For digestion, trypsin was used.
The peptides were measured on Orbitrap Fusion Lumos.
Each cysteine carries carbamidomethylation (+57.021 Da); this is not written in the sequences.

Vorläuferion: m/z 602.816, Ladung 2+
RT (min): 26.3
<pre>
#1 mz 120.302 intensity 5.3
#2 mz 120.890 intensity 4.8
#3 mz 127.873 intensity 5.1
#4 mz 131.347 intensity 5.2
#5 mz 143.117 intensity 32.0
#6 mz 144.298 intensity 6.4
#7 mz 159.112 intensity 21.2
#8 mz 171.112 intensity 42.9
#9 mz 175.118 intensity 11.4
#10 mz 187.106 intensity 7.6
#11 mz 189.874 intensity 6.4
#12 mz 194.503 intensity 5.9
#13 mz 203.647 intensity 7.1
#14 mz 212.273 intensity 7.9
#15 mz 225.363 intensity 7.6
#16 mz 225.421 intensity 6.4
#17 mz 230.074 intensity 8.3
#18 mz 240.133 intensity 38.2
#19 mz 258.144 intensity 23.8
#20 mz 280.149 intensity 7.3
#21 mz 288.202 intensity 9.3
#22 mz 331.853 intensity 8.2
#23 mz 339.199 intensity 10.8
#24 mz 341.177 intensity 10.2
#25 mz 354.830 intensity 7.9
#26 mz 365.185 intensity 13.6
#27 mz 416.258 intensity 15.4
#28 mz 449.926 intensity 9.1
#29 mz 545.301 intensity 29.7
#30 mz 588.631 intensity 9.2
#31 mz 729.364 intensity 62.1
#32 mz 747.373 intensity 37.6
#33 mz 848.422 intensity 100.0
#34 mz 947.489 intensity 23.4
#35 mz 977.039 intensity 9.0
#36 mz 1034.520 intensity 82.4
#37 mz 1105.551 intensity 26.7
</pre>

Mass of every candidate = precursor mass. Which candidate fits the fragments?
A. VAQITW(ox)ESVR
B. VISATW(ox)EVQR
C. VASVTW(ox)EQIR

Candidate C. For the b and y ions, the match counts are 4 for A, 2 for B and 11 for C.

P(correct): 90%
Interpreted peaks: a2 at 143.117; internal SV-28 at 159.112; b2 at 171.112; y1 at 175.118; internal SV at 187.106; b3-18 at 240.133; b3 at 258.144; y2 at 288.202; b4-18 at 339.199; y5-18^2 at 365.185; y3 at 416.258; y4 at 545.301; y5-18 at 729.364; y5 at 747.373; y6 at 848.422; y7 at 947.489; y8 at 1034.520; y9 at 1105.551